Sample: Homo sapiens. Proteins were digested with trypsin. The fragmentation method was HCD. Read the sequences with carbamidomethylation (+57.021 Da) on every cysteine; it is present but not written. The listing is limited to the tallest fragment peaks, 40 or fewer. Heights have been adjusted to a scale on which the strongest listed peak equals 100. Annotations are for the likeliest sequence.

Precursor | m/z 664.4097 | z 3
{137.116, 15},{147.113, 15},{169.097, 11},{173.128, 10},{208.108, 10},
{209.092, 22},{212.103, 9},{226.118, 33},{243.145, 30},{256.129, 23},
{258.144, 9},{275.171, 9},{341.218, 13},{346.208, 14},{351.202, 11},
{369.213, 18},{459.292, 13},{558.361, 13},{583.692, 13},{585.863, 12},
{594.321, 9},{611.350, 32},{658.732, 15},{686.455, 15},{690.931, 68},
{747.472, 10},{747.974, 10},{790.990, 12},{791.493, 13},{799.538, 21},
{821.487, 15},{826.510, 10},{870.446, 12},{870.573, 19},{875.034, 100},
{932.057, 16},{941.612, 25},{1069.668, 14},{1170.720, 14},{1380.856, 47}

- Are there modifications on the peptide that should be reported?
  Nope.

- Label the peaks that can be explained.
  147.11  y1
275.17  y2
346.21  y3
459.29  y4
558.36  y5
686.46  y6
799.54  y7
870.57  y8
941.61  y9
1069.67  y10
1170.72  y11
585.86  y11^2
1380.86  y13
690.93  y13^2
747.47  y14^2
790.99  y15^2
826.51  y16^2
875.03  y17^2
583.69  y17^3
932.06  y18^2
243.15  b2
611.35  b6
821.49  b8
258.14  y2-17
226.12  b2-17
594.32  b6-17
658.73  precursor-17^3
169.10  internal-PA
212.10  internal-NP
256.13  internal-PAS
369.21  internal-PASL
747.97  y14^2 13C
791.49  y15^2 13C

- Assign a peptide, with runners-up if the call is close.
  KNPASLPLTQAALKVLAQK
Assignment confidence: almost certain